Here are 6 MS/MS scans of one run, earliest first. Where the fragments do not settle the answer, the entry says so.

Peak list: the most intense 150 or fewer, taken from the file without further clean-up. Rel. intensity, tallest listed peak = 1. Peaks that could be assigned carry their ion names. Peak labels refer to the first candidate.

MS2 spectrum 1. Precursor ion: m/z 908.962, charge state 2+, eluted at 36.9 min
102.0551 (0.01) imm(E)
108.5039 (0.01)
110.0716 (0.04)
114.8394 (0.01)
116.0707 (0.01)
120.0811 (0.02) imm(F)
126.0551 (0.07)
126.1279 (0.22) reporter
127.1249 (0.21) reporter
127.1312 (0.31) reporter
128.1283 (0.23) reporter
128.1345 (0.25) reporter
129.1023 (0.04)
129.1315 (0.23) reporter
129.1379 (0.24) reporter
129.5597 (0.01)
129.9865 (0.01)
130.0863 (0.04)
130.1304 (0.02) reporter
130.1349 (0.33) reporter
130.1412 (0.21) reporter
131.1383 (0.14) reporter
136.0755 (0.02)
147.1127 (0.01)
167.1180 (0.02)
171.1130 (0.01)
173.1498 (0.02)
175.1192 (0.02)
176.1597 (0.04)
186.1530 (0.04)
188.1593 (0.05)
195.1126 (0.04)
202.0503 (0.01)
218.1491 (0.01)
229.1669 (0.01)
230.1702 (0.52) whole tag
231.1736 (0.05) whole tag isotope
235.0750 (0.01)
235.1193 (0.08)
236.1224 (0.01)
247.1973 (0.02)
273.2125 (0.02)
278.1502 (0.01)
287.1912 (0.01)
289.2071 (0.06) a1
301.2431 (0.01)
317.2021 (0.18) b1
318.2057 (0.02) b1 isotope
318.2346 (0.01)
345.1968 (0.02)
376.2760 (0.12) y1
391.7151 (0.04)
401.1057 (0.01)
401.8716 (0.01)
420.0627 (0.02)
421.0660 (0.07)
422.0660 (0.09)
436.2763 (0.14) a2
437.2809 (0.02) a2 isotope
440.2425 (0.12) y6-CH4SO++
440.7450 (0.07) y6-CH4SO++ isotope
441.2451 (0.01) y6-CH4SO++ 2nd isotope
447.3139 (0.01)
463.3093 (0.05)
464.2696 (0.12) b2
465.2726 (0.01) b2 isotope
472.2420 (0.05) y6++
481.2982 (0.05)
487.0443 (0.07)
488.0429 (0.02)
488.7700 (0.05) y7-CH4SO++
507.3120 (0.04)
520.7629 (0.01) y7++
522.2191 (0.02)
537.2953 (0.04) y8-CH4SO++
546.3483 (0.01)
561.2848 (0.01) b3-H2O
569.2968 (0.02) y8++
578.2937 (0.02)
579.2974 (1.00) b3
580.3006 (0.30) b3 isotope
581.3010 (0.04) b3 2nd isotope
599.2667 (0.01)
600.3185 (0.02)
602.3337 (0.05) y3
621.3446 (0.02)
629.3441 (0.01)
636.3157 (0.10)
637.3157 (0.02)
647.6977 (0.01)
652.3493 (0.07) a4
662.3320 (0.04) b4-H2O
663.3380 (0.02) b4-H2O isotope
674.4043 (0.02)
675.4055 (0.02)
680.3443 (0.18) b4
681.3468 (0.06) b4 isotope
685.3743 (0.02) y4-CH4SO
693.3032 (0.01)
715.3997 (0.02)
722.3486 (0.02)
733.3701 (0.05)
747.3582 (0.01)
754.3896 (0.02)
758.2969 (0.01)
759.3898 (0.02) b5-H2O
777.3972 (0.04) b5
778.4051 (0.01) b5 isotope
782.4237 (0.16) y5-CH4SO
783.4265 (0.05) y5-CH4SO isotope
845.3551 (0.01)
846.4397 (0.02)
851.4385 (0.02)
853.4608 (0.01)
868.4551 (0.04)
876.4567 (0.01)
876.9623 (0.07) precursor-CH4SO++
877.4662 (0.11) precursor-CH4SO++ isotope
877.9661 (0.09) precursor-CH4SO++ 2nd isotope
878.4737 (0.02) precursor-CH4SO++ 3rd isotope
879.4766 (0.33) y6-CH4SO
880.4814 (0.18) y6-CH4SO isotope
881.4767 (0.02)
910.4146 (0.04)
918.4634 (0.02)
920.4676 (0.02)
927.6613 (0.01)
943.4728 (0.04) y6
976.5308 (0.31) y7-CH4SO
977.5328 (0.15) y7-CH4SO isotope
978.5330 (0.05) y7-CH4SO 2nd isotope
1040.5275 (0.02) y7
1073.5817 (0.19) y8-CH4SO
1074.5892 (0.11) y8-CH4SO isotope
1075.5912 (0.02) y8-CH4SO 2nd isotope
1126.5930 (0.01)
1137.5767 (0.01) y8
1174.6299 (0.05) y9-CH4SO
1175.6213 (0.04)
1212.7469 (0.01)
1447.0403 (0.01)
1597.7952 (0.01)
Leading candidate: (tmt)-SFDTPPPPM(ox)D(-h2o)EK(tmt)
Conf.: very weak, 30%
Competing matches: (tmt)-SFDTPPP(ox)PMD(-h2o)EK(tmt) (very weak, 25%); (tmt)-SFDTPPPP(ox)MD(-h2o)EK(tmt) (very weak, 25%)
Same sequence; the site is what is uncertain.

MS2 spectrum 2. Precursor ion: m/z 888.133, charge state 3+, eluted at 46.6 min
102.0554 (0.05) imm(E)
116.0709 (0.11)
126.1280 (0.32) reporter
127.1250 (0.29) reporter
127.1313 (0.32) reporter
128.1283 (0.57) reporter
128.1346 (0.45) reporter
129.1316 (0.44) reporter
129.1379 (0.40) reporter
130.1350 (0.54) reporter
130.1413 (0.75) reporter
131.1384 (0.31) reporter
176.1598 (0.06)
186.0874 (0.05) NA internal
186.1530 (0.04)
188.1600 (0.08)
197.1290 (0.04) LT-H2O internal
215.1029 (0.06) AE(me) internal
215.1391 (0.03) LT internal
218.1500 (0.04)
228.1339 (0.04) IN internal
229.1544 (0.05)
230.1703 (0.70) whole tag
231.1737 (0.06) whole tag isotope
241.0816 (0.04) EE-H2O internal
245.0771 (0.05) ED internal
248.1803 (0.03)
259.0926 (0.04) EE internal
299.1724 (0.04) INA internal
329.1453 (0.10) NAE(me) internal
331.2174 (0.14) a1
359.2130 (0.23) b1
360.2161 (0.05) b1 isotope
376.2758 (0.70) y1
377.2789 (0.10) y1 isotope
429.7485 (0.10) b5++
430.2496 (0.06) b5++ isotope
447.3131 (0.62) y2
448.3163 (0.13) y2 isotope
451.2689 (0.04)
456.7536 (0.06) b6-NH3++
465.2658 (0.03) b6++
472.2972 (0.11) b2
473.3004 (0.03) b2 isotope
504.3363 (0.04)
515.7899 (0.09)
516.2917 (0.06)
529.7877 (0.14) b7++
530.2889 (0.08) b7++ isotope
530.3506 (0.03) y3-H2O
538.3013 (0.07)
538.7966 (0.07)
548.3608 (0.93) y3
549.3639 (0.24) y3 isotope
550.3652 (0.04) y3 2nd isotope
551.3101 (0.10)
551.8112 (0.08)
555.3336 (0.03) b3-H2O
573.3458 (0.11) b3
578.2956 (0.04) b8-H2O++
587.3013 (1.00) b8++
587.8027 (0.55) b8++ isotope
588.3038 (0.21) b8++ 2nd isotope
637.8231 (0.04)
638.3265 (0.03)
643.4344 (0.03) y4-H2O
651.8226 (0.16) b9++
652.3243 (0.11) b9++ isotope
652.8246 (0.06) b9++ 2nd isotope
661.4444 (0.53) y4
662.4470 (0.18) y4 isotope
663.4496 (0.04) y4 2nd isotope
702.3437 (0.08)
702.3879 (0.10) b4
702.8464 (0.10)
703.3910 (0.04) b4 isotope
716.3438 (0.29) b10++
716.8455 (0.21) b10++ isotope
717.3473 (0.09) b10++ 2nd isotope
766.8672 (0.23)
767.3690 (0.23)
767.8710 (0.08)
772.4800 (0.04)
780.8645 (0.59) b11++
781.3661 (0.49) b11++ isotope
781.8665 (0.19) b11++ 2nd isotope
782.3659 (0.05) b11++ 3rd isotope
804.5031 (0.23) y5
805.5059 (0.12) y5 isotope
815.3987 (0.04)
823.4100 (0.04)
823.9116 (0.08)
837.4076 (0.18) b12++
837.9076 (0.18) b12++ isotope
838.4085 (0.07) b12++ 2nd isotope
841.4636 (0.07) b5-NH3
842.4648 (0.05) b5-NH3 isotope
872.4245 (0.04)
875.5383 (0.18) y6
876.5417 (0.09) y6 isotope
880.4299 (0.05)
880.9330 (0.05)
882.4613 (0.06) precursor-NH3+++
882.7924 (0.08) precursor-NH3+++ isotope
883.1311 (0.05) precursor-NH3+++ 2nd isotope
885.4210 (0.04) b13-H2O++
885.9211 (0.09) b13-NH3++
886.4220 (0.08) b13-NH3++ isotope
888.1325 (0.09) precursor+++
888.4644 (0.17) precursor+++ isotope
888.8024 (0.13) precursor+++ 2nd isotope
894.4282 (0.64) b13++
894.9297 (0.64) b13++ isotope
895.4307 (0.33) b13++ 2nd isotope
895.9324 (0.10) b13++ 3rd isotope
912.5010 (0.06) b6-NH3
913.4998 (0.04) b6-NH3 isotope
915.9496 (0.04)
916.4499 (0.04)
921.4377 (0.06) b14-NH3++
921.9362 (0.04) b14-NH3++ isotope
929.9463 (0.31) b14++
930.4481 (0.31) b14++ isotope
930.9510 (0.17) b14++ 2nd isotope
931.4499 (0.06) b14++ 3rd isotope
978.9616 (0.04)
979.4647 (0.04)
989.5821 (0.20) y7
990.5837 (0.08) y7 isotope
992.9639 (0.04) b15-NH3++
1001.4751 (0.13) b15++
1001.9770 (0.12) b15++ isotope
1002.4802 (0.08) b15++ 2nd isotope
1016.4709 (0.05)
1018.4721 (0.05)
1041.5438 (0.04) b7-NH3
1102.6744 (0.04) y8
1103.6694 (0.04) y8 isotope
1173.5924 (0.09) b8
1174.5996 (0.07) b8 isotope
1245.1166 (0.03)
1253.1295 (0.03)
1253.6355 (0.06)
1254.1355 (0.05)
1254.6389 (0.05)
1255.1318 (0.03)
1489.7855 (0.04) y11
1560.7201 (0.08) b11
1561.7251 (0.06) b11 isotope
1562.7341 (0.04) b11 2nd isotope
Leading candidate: (tmt)-ELTERAEDEEEINAE(me)LTAK(tmt)
Conf.: strong, 90%
Mods: a TMT 6/10/11-plex tag on the N-terminus, methylation on E15 and a TMT 6/10/11-plex tag on K19
Intensity explained: 89%
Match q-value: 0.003

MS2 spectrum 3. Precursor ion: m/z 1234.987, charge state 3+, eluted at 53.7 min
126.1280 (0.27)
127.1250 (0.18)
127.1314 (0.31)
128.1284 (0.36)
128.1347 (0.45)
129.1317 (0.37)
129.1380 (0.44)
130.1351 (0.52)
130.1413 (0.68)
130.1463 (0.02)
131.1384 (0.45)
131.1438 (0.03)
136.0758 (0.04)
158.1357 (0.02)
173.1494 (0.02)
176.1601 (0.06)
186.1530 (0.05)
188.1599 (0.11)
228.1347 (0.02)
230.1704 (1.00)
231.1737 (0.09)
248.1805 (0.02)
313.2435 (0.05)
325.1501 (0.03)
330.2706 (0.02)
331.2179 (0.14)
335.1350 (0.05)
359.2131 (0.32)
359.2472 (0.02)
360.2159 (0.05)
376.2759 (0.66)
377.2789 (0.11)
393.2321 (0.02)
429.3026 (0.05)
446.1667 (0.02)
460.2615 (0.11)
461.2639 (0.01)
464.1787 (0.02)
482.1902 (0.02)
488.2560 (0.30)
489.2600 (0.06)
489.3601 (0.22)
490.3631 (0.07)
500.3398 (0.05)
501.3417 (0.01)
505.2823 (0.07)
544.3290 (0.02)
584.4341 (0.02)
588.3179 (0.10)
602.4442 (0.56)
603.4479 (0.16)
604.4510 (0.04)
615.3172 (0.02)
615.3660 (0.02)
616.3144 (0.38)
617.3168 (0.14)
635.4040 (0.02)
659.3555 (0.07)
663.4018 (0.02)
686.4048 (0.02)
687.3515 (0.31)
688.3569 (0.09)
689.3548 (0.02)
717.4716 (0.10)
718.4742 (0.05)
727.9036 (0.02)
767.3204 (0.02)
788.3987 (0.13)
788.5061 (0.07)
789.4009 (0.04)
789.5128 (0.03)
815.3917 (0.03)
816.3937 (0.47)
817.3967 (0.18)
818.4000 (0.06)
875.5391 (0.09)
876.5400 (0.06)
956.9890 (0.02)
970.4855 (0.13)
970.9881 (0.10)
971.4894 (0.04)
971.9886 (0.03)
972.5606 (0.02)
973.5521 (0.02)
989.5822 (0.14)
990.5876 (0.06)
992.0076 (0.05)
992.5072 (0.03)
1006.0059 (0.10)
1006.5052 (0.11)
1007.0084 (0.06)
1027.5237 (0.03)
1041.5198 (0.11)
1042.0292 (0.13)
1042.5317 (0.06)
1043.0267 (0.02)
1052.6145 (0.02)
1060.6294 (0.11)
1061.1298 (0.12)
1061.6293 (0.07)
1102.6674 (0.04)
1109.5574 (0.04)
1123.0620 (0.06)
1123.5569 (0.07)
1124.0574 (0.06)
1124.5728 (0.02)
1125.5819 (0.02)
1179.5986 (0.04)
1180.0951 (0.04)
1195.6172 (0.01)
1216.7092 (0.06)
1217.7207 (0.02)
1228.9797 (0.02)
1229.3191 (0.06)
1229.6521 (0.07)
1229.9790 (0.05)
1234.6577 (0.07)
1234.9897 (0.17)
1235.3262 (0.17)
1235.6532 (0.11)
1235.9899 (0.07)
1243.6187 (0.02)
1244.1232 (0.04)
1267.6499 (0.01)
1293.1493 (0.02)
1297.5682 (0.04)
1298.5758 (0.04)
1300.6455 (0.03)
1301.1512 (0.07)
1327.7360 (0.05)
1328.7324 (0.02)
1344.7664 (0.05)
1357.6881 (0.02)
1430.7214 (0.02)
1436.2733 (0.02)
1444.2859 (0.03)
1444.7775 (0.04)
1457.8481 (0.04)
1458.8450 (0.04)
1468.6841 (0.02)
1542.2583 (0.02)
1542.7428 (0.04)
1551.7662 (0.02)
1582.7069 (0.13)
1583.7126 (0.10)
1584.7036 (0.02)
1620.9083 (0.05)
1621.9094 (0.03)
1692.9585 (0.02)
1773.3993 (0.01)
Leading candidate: unidentified

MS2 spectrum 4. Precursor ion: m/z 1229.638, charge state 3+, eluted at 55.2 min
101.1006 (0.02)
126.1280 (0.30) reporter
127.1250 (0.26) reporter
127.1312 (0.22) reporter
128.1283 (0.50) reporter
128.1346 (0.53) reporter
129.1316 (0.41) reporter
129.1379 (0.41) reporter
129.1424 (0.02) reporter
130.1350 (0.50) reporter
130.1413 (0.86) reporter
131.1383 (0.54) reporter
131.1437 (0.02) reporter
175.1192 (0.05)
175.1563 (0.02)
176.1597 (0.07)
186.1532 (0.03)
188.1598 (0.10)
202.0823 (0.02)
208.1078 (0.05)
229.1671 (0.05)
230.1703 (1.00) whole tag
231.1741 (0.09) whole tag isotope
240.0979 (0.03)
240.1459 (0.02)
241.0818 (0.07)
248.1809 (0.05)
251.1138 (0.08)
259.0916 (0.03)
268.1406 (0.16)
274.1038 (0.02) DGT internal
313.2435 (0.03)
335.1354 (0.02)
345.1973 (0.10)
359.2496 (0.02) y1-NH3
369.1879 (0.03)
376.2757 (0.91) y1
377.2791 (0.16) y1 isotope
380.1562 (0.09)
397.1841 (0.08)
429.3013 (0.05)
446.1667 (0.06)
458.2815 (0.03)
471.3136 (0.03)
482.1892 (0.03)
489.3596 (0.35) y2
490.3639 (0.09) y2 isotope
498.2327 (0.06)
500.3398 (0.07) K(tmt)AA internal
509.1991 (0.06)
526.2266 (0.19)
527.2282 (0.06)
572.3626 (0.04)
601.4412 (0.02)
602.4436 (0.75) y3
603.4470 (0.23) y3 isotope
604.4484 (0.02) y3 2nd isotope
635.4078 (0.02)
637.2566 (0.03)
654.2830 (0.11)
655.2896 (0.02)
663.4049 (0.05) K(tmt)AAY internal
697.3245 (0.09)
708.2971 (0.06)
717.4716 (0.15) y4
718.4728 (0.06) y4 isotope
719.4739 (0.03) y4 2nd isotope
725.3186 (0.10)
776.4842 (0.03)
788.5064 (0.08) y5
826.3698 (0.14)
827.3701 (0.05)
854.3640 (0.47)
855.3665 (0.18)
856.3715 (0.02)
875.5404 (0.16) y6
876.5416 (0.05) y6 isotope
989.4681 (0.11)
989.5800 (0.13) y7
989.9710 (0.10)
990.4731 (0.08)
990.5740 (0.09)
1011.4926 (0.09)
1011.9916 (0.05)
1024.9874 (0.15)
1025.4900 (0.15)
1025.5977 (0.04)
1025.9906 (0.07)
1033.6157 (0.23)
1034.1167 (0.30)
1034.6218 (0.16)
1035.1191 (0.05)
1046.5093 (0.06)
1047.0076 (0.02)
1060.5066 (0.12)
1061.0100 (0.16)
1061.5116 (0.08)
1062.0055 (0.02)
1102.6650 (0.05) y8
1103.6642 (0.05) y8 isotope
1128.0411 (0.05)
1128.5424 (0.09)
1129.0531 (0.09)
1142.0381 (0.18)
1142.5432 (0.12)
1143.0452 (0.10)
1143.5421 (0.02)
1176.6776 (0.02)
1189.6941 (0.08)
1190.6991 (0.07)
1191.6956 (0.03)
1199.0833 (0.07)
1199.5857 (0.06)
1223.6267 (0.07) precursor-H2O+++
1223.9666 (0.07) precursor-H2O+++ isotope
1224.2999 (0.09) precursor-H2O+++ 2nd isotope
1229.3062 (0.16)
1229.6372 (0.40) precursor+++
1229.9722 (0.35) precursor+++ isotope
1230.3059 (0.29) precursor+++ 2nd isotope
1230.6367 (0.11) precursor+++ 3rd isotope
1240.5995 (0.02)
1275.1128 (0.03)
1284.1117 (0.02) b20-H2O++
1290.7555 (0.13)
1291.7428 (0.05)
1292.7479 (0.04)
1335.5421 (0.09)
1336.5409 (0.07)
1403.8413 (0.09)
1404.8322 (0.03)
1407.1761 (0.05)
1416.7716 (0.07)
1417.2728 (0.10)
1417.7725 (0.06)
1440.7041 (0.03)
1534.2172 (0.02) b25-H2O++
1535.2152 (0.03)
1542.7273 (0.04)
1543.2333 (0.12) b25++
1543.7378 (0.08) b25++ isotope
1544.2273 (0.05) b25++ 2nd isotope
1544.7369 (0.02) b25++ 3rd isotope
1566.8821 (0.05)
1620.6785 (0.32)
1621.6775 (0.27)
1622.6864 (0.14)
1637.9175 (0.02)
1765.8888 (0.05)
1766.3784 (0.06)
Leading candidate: (tmt)-EEQAEPDGTEVADK(tmt)AAYLQGLNSADLLK(tmt) plus an aluminium ion in place of three protons (+23.958 Da), site not determined
Conf.: weak, 40%

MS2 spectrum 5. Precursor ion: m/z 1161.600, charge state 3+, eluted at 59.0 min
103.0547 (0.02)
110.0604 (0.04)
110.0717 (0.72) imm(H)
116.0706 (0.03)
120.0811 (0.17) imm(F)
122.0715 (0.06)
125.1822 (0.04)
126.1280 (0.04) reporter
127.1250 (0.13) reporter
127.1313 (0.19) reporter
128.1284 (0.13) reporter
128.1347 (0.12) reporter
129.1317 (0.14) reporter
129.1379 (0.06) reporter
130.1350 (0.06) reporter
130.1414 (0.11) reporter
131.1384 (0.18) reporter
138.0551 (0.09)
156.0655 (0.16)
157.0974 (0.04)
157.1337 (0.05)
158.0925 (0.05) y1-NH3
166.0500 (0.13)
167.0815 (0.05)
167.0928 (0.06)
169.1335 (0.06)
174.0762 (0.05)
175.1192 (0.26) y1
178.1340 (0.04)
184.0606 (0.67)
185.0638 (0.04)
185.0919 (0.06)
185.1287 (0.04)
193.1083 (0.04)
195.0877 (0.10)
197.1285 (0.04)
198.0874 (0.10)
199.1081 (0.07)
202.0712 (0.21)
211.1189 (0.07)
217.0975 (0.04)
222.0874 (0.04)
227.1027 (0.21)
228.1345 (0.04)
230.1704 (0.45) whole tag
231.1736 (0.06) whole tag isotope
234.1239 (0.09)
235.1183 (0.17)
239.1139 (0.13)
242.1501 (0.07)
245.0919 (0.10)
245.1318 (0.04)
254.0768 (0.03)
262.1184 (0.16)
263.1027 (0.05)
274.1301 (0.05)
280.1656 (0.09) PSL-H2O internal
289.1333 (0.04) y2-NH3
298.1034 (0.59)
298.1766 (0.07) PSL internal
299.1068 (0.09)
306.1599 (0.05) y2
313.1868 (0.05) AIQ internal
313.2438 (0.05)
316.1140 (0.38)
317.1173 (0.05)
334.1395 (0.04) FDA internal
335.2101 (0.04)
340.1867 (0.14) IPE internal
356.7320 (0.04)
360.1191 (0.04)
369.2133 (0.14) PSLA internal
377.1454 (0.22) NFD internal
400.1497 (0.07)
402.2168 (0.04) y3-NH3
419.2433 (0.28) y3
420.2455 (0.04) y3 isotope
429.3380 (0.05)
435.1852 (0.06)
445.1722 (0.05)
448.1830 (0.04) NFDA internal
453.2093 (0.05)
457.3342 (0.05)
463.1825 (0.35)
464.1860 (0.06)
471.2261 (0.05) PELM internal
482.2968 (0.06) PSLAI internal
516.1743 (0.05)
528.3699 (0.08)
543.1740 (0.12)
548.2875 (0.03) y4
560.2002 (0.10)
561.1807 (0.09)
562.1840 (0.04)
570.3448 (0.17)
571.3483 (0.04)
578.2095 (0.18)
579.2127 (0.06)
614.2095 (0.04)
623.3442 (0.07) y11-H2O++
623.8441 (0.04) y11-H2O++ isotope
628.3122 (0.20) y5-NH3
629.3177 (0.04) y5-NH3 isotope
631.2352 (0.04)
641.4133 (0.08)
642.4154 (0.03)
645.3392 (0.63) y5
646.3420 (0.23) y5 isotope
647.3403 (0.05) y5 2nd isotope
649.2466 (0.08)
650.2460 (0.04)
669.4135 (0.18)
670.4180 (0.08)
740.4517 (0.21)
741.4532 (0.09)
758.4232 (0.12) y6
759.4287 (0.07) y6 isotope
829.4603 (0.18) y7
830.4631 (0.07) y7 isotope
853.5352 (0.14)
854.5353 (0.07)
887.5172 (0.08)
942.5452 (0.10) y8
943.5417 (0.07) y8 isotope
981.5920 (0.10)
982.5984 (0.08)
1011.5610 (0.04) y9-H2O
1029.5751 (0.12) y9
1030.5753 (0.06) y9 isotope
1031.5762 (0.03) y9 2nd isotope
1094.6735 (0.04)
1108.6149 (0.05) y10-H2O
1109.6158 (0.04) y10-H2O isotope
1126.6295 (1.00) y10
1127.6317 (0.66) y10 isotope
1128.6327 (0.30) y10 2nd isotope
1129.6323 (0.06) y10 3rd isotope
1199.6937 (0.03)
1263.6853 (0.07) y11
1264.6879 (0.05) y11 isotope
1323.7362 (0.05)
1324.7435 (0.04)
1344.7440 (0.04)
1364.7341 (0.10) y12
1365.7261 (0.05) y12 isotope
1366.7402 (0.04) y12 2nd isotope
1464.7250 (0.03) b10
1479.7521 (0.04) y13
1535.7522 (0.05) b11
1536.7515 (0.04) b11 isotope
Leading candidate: (tmt)-TNFDAFPDK(succ)VAIQLNDTHPSLAIPELMR
Conf.: weak, 40%

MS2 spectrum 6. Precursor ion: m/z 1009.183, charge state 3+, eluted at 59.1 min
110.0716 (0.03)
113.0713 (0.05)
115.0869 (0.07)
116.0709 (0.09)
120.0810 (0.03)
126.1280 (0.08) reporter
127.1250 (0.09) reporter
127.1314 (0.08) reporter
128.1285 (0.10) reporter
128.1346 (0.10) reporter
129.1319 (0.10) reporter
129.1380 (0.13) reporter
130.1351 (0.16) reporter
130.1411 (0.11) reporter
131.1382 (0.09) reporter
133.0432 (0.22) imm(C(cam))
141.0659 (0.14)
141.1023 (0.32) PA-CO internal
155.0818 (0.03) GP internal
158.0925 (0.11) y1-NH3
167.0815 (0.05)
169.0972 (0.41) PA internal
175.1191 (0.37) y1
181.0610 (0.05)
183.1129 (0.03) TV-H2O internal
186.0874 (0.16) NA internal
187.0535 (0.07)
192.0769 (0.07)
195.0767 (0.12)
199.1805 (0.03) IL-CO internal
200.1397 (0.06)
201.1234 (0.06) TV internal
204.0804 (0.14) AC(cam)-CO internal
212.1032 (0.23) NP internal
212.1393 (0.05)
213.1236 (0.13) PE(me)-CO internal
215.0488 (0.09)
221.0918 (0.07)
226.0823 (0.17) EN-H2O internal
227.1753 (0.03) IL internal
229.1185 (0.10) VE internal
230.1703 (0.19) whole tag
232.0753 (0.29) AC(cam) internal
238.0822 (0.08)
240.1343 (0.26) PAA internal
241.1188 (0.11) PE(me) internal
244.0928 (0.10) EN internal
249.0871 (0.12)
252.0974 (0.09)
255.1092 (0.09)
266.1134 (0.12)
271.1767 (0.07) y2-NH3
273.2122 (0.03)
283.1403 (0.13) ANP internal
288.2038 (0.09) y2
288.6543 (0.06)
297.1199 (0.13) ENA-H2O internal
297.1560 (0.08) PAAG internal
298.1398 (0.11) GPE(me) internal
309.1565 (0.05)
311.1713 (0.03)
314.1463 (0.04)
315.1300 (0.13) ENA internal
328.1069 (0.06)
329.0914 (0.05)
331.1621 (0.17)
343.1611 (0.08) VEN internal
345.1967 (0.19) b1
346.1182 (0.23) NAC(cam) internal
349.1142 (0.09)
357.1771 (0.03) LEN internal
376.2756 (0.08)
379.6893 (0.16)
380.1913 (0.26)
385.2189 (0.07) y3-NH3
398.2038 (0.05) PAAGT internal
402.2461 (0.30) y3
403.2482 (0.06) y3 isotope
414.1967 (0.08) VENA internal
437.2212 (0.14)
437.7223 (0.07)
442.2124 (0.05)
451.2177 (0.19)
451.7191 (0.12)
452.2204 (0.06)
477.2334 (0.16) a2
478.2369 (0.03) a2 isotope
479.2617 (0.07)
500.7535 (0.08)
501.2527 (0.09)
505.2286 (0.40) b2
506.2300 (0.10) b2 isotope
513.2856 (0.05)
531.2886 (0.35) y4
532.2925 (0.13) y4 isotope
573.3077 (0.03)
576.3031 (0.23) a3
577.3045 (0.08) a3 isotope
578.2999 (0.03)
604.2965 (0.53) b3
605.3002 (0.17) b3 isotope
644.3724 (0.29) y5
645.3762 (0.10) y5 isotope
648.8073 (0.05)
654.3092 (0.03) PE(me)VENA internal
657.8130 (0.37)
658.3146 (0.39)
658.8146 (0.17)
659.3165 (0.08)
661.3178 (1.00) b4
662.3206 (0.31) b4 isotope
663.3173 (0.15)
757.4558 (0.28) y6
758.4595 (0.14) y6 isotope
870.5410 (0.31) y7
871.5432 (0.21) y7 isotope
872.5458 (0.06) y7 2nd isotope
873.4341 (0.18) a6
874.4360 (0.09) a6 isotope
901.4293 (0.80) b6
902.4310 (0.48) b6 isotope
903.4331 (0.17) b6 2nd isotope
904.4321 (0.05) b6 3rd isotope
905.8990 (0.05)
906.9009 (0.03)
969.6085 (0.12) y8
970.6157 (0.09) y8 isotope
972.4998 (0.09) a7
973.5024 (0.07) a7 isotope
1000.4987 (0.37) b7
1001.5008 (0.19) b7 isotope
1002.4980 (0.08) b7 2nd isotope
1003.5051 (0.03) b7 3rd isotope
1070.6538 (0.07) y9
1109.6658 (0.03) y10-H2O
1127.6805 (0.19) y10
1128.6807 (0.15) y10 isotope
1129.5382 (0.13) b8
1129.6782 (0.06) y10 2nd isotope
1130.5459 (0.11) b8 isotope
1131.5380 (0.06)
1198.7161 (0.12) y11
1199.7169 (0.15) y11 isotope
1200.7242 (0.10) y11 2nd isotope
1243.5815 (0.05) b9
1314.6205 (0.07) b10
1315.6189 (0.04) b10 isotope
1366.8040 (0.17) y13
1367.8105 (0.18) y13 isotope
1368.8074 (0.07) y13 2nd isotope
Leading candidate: (tmt)-DC(cam)VGPE(me)VENAC(cam)ANPAAGTVILLENLR
Conf.: strong, 90%
Mods: a TMT 6/10/11-plex tag on the N-terminus, carbamidomethylation on C2, methylation on E6 and carbamidomethylation on C11
Intensity explained: 76%
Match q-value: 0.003

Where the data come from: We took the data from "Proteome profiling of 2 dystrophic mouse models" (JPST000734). The material is from Mus musculus. Digest: trypsin. MS/MS on Q Exactive, fragmentation by HCD.